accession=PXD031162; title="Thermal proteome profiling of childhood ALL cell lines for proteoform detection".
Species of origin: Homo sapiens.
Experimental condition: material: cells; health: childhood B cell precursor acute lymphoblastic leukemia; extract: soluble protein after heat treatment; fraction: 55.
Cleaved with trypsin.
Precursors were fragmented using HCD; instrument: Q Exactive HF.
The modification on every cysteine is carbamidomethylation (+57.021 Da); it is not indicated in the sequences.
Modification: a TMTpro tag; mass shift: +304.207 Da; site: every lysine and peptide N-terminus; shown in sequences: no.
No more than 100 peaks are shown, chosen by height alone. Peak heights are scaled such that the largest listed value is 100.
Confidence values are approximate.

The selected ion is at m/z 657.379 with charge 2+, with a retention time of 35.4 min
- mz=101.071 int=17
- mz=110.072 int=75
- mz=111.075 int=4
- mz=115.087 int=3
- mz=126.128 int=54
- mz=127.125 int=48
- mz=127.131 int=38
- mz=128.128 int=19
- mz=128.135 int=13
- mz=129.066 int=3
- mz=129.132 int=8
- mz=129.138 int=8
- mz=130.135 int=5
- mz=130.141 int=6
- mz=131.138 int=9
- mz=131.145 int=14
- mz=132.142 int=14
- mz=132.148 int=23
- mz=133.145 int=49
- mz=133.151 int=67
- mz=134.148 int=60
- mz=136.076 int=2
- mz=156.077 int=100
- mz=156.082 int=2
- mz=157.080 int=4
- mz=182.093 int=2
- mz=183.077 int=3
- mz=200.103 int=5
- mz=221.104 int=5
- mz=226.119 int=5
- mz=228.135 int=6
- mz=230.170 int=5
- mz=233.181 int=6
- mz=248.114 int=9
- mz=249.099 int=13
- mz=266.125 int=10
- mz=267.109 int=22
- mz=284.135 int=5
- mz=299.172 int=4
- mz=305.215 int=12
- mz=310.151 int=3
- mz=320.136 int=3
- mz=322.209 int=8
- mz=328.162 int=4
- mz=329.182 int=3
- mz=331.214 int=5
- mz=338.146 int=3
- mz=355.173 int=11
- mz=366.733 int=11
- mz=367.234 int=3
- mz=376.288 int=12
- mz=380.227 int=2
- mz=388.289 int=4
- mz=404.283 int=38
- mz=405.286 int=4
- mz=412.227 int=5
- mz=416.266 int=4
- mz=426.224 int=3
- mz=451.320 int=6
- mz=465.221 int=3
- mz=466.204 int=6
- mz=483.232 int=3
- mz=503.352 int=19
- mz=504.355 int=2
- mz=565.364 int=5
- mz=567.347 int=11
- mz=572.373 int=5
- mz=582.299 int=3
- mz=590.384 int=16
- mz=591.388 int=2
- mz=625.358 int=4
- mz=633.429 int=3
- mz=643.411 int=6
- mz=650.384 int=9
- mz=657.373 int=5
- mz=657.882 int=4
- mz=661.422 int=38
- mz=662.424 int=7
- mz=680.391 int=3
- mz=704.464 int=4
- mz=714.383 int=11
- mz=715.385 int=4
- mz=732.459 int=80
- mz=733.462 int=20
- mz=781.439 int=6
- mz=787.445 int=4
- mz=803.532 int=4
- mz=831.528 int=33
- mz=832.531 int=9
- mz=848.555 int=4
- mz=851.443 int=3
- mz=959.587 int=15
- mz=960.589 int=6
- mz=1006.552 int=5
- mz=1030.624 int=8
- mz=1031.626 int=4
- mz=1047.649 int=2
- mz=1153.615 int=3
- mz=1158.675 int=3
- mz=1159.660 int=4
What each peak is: 101.071 Imm-Q, 110.072 Imm-H, 111.075 Imm-H M+1, 126.128 reporter ion, 127.125 reporter ion, 127.131 reporter ion, 128.128 reporter ion, 128.135 reporter ion, 129.132 reporter ion, 129.138 reporter ion, 130.135 reporter ion, 130.141 reporter ion, 131.138 reporter ion, 131.145 reporter ion, 132.142 reporter ion, 132.148 reporter ion, 133.145 reporter ion, 133.151 reporter ion, 134.148 reporter ion, 156.077 y1, 157.080 y1 M+1, 200.103 int QA, 228.135 int VQ, 266.125 y2-H2O, 267.109 y2-NH3, 284.135 y2, 299.172 int AVQ, 305.215 whole tag, 328.162 int QAQ, 329.182 int VSAA, 338.146 y3-NH3, 355.173 y3, 376.288 a1, 404.283 b1, 405.286 b1 M+1, 465.221 y4-H2O, 466.204 y4-NH3, 483.232 y4, 503.352 b2, 504.355 b2 M+1, 572.373 b3-H2O, 582.299 y5, 590.384 b3, 591.388 b3 M+1, 633.429 a4, 643.411 b4-H2O, 661.422 b4, 662.424 b4 M+1, 704.464 a5, 732.459 b5, 733.462 b5 M+1, 803.532 a6, 831.528 b6, 832.531 b6 M+1, 959.587 b7, 960.589 b7 M+1, 1030.624 b8, 1031.626 b8 M+1, 1158.675 b9
Likeliest peptide: VVSAAVQAQH (prob. 0.99)
Molecular formula: C51[13C]7H97N15[15N]2O17
Calculated mass: 1312.7424 Da
Explained intensity: 84%
Cleavages seen: 9 of 9
Source protein: Rab3 GTPase-activating protein non-catalytic subunit (RAB3GAP2, Q9H2M9)
Protein's organism: Homo sapiens
Observed mass: 1312.743 Da
Termini: one end was not made by the enzyme